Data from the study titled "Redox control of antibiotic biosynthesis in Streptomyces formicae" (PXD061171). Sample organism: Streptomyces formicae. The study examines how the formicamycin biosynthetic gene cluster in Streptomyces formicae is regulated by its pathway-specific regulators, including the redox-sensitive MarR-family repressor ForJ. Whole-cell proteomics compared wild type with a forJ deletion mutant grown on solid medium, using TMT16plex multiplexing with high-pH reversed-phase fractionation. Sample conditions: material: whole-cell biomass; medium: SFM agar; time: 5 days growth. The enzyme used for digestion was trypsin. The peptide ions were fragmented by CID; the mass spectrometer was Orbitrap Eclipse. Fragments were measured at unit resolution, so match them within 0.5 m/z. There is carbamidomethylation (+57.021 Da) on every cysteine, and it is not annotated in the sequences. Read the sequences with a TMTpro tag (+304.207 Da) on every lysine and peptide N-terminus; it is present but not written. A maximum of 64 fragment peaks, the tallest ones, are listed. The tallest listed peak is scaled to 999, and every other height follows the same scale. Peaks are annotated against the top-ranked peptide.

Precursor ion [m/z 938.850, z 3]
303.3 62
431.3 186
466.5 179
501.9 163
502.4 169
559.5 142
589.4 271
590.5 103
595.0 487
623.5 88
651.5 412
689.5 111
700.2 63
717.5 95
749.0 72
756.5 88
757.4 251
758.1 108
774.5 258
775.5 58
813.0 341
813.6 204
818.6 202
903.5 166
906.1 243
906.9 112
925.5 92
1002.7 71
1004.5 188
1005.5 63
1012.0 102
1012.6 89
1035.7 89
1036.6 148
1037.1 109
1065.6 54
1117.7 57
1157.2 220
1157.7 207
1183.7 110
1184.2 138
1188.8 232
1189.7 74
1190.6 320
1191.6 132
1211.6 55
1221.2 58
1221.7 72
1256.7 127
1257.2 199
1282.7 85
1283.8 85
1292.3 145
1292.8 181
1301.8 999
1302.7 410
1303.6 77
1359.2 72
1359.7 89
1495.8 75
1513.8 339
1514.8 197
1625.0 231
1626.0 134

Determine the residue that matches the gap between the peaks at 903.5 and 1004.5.
The interval measures 101.0 and matches threonine (T), residue mass 101.0.

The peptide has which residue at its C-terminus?
Arginine, written R.

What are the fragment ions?
mz,ion
303.3,y3
431.3,y5
589.4,y7
717.5,y8
774.5,y9
903.5,y10
1004.5,y11
1190.6,y12
1513.8,y15
689.5,b4
818.6,b5
466.5,b6++
1002.7,b7
501.9,b7++
1117.7,b8
559.5,b8++
1188.8,b9
595.0,b9++
1301.8,b10
651.5,b10++
1625.0,b13
813.0,b13++
906.1,b14++
1157.2,b19++
1221.2,b21++
1256.7,b22++
1292.3,b23++
1495.8,y15-H2O
756.5,b12++ or y9-H2O
757.4,y15++ or y9-NH3
775.5,y9 iso1
1005.5,y11 iso1
1189.7,b9 iso1
1191.6,y12 iso1
1302.7,b10 iso1
1514.8,y15 iso1
1626.0,b13 iso1

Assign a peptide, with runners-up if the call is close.
1) TLAVELADALPLIWTEGQSAGAAGR, probability 0.99

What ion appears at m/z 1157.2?
The signal at m/z 1157.2 corresponds to b19++, namely the first 19 residues (TLAVELADALPLIWTEGQS), charge 2+.

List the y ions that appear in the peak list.
y3, y5, y7, y8, y9, y10, y11, y12 and y15.

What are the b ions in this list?
b4, b5, b6, b7, b8, b9, b10, b13, b14, b19, b21, b22 and b23.